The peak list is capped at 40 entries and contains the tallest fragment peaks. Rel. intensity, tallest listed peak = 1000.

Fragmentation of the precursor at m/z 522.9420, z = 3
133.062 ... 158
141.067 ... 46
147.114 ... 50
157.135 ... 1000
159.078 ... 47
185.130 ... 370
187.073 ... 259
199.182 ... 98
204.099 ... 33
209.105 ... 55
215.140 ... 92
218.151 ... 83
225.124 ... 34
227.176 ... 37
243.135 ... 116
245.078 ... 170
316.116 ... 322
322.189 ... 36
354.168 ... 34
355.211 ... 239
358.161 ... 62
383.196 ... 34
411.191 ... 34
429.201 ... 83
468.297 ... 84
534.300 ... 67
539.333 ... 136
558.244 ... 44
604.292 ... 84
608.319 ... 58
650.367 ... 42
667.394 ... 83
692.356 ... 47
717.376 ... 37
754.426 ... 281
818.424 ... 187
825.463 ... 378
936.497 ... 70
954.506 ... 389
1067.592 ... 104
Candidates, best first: {"ALADELEASQALHAK": "99%"}
Modifications: none | Theoretical neutral mass: 1565.8049 Da | Share of listed intensity explained: 84% | Bonds covered: 11 of 14 | Protein's organism: Trichoplusia ni | Precursor neutral mass: 1565.804 Da | Residues the ladder does not order: A1-L2, A3-E5
Interpreted peaks: a2 = 157.135, y9 = 954.506, y8 = 825.463, b2 = 185.130, int(ADE) = 316.116, y7 = 754.426, int(AD) = 187.073, y3 = 355.211, int(DE) = 245.078, y5 = 539.333, int(EL) = 243.135, y10 = 1067.592, int(EL-CO) = 215.140, y4 = 468.297, int(LADE) = 429.201, y2 = 218.151, y6 = 667.394, y9-H2O = 936.497, y10++ = 534.300, int(DEL) = 358.161, int(HA) = 209.105, y1 = 147.114, int(AS) = 159.078, int(AS-H2O) = 141.067, y6-NH3 = 650.367, int(ALH) = 322.189, int(EL-H2O) = 225.124

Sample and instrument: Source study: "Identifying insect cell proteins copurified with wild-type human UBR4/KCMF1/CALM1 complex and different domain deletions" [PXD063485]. The biological material was derived from Trichoplusia ni. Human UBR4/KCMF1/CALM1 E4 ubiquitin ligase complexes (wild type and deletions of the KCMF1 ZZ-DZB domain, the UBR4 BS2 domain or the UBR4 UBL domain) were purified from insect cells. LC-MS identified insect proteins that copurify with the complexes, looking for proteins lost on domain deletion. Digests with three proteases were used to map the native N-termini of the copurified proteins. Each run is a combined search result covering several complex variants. The sample: strain: High Five cells; material: purified recombinant human UBR4/KCMF1/CALM1 complex with copurified insect proteins; extract: HisTrap affinity and size-exclusion purification. The proteins underwent trypsin digestion. Spectra from Orbitrap Exploris 480, fragmentation method HCD.